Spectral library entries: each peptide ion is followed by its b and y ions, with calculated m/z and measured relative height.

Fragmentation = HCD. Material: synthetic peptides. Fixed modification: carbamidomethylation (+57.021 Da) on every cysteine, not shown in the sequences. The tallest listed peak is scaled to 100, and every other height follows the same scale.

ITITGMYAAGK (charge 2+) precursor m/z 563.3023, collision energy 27
| 147.113 | 3.0 | [y_1]
| 204.134 | 6.0 | [y_2]
| 215.139 | 61.0 | [b_2]
| 275.171 | 7.0 | [y_3]
| 328.223 | 1.0 | [b_3]
| 346.208 | 7.0 | [y_4]
| 399.694 | 2.0 | [y_8²⁺]
| 429.271 | 7.0 | [b_4]
| 456.236 | 7.0 | [y_9²⁺]
| 506.760 | 2.0 | [y_10²⁺]
| 509.272 | 10.0 | [y_5]
| 640.312 | 7.0 | [y_6]
| 697.334 | 57.0 | [y_7]
| 798.381 | 100.0 | [y_8]
| 911.466 | 86.0 | [y_9]
| 1012.513 | 35.0 | [y_10]

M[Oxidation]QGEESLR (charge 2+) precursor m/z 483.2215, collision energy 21
| 175.119 | 9.0 | [y_1]
| 276.101 | 54.0 | [b_2]
| 288.203 | 6.0 | [y_2]
| 333.123 | 6.0 | [b_3]
| 375.235 | 23.0 | [y_3]
| 409.704 | 2.0 | [y_7²⁺]
| 462.165 | 8.0 | [b_4]
| 504.278 | 18.0 | [y_4]
| 591.208 | 5.0 | [b_5]
| 633.320 | 13.0 | [y_5]
| 690.342 | 100.0 | [y_6]
| 791.324 | 1.0 | [b_7]
| 818.400 | 9.0 | [y_7]

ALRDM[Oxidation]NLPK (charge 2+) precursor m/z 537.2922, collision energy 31
| 147.113 | 9.0 | [y_1]
| 185.128 | 2.0 | [b_2]
| 244.166 | 100.0 | [y_2]
| 341.230 | 4.0 | [b_3]
| 357.250 | 4.0 | [y_3]
| 359.171 | 6.0 | [b_6²⁺]
| 415.713 | 4.0 | [b_7²⁺]
| 456.257 | 9.0 | [b_4]
| 464.239 | 3.0 | [b_8²⁺]
| 603.292 | 3.0 | [b_5]
| 618.328 | 5.0 | [y_5]
| 717.335 | 37.0 | [b_6]
| 733.355 | 5.0 | [y_6]
| 830.419 | 63.0 | [b_7]